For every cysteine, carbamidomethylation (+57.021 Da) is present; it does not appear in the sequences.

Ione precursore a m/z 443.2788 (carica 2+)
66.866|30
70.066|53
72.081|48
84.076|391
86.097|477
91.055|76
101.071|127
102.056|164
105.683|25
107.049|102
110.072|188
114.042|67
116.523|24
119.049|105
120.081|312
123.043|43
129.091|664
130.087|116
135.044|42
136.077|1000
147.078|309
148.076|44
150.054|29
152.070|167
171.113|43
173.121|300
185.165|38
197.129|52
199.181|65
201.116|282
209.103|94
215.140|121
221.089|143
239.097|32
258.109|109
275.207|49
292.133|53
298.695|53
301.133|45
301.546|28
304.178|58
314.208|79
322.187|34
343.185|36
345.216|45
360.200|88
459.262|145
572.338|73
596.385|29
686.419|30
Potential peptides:
- SLLIVGAGR | 0.90
Theoretical neutral mass: 884.5444 Da | Mass error: -1.5 ppm | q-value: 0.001 | Protein: Trk system potassium uptake protein TrkA (SPD_0430, A0A0H2ZLN5) | Location: 227-235 | Organism: Streptococcus pneumoniae | Neutral mass: 884.543 Da | Residues the ladder does not order: S1-L3, G6-R9
Ion assignments: 86.097 -> Imm-L/I; 459.262 -> y5; 360.200 -> y4; 314.208 -> b3; 72.081 -> Imm-V

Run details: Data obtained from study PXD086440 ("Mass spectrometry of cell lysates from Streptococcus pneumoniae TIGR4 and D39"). Organisms in this study: Streptococcus pneumoniae TIGR4 and Streptococcus pneumoniae D39. Sample conditions: strain: TIGR4; genotype: wild type; material: cell lysate; extract: size-exclusion fractions 4-5, >10 kDa, SDS-PAGE band. Digest: trypsin. Run on Q Exactive HF.